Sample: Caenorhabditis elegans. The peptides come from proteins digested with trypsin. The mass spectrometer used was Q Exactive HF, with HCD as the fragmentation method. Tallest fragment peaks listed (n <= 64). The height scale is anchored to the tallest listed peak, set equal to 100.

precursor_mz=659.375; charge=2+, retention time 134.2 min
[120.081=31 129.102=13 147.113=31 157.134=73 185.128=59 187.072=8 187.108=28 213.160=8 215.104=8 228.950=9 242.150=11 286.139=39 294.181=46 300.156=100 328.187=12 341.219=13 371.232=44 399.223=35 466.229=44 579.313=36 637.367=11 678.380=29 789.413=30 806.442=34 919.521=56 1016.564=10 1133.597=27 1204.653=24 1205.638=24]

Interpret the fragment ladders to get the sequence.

The precursor is at m/z 659.375, its charge is 2+, and its neutral mass is 1316.735 Da.

y-ion ladder, read starting at the C-terminus, from H2O plus a proton (19.018):
y1 147.113: +128.095 = K
y2 294.181: +147.068 = F
y4 466.229: +172.048 = a gap that fits D + G (order open)
y5 579.313: +113.084 = L/I
y6 678.380: +99.067 = V
y7 806.442: +128.062 = Q
y8 919.521: +113.079 = L/I
y? 1204.653: +285.132 = a gap that fits E + R, or V + W (order open)
How far from the last y ion to MH+? 113.09 = L/I

Here is the b series, read from the N-terminus and starting from a proton (1.007):
b2 185.128: +184.121 = a gap that fits A + L/I (order open)
b3 300.156: +115.028 = D
b4 399.223: +99.067 = V

From b 185.128, y 1204.653 and the neutral mass: 71.03 = A

From these steps alone: LADVLQVL(172.048 Da)FK. L stands for leucine or isoleucine, which have the same mass.

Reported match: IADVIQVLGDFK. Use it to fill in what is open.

- GD: calculated 172.048, observed 172.048
Calculated mass 1316.734 Da; observed 1316.735 Da.

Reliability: near certain
Annotated peaks:
120.081	immonium F
129.102	y1-H2O
147.113	y1
157.134	a2
185.128	b2
187.072	internal AD
187.108	internal DV-CO
213.160	internal VI
215.104	internal DV
242.150	internal IQ
286.139	internal ADV
294.181	y2
300.156	b3
328.187	internal DVI
341.219	internal VIQ
399.223	b4
466.229	y4
579.313	y5
678.380	y6
789.413	y7-NH3
806.442	y7
919.521	y8
1204.653	y11